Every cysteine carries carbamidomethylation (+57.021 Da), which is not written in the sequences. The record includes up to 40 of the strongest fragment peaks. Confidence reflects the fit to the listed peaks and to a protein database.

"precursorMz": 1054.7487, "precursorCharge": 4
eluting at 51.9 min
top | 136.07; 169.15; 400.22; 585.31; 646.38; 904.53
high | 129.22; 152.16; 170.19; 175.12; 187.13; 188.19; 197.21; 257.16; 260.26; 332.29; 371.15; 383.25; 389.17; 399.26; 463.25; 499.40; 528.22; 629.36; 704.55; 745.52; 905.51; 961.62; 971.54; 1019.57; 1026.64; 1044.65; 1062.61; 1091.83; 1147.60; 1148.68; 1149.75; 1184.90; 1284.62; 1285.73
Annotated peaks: imm Y (136.07) | y2++ (152.16) | b2-H2O (169.15) | y1 (175.12) | b2 (187.13) | y3-NH3 (383.25) | y3 (400.22) | b4 (463.25) | y4 (528.22) | y5 (629.36) | b6 (704.55) | y7 (904.53) | y7 iso1 (905.51) | b9 (961.62) | y8 (1019.57) | b10 (1062.61) | y17++ (1091.83) | y9 (1147.60) | y9 iso1 (1148.68) | y19++ (1184.90) | y10 (1284.62) | y21++ (1285.73)
Best hit: VSYIKLDAATMQQPVSDADIQSYYDQHQDQFTQPQR as its M+1 isotope
Assignment confidence: low
Other candidates: VSYIKLDAATMQQPVSDADIQSYYDQ[Deamidated]HQDQFTQPQR (very low)

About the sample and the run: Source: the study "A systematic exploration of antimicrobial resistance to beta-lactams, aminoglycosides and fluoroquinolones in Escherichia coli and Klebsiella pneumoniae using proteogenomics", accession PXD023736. The sample was prepared from Escherichia coli. Overnight Mueller-Hinton II broth cultures pelleted; lysis in deoxycholate buffer with heat and sonication, reduction, alkylation, acetone precipitation, trypsin digestion; nano-LC C18 90-min gradient, Orbitrap Fusion Lumos DDA, HCD with ion trap MS/MS. Protease used: trypsin. Mass spectrometer Orbitrap Fusion Lumos, fragmentation HCD. Expect fragment mass errors of up to 0.5 m/z.